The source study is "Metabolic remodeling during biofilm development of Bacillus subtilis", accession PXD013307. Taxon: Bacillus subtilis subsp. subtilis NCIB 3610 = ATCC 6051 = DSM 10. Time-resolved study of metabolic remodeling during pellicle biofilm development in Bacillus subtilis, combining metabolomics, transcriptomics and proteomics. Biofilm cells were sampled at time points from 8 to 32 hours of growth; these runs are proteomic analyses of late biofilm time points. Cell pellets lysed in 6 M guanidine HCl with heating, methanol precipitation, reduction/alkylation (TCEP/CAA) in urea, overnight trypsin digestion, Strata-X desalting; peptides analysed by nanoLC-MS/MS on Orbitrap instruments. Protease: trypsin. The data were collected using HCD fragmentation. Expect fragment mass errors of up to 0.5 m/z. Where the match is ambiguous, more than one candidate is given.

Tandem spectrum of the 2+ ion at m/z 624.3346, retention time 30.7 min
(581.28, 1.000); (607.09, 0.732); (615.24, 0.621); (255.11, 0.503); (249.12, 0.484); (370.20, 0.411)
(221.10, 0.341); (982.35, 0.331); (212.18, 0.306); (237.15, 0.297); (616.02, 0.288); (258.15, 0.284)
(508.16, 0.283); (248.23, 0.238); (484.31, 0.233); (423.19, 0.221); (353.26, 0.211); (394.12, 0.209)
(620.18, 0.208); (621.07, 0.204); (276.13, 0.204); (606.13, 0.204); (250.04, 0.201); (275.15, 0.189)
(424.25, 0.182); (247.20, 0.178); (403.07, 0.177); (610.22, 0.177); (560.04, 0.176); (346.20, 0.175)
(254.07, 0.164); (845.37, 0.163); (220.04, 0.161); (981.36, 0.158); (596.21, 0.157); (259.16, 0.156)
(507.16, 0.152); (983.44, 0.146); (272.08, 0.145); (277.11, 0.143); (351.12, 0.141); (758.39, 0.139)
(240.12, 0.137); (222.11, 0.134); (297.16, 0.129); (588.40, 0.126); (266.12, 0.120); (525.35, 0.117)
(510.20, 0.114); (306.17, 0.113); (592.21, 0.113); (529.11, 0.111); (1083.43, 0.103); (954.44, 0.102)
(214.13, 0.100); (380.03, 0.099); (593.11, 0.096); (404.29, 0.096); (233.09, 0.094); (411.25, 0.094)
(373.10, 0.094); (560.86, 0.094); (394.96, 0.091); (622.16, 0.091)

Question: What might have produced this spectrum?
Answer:
  (-17.03)-QYQSGIELAKK - 0.98

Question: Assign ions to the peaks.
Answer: {"a2+": 247.20, "b2-NH3+ or y2-NH3+": 258.15, "b2+ or y2+": 275.15, "y3+": 346.20, "y7++": 380.03, "b3+": 403.07, "b5-H2O+": 529.11, "y5+": 588.40, "precursor-H2O++": 615.24, "y7+": 758.39, "y8+": 845.37}